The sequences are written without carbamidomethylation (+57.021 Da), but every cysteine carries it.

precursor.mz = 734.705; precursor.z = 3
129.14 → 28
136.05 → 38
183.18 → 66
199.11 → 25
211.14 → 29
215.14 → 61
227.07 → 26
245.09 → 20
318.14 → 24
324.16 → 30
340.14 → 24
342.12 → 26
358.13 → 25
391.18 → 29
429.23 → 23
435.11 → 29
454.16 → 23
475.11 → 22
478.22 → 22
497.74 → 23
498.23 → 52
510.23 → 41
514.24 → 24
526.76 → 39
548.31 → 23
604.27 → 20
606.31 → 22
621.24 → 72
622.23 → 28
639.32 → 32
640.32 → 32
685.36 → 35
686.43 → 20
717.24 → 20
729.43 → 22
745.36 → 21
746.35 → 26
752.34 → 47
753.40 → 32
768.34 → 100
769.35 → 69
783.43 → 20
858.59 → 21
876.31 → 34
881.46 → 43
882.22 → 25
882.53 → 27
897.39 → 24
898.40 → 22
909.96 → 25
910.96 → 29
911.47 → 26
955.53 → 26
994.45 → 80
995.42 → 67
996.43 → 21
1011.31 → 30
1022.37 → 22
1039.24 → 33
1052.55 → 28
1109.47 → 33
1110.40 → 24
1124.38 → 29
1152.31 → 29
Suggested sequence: EIPIIADELVDPEFGTGCVK - secure
Modified residues: only the fixed ones; Molecular formula: C98H156N22O33S; Intensity explained: 31%; Backbone bonds with an ion: 9 of 19; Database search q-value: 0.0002; Measured neutral mass: 2201.093 Da
Interpreted peaks: y7+ = 768.34, y9+ = 994.45, y6+ = 621.24, a2+ = 215.14, b7+ = 752.34, b8+ = 881.46, y10+ = 1109.47, y6+ 13C = 622.23, y1-H2O+ = 129.14, y10+ 13C = 1110.40, b3+ = 340.14, y8+ = 897.39, b5-H2O+ = 548.31, y9++ or b9++ = 497.74, y14++ = 783.43, y6-NH3+ = 604.27

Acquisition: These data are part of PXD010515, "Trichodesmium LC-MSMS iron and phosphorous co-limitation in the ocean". The biological material was derived from Trichodesmium erythraeum IMS101. Recorded for this sample: strain: IMS101. Enzyme: trypsin. Spectra from Orbitrap Fusion. Fragment masses are of low resolution, good to about 0.5 m/z.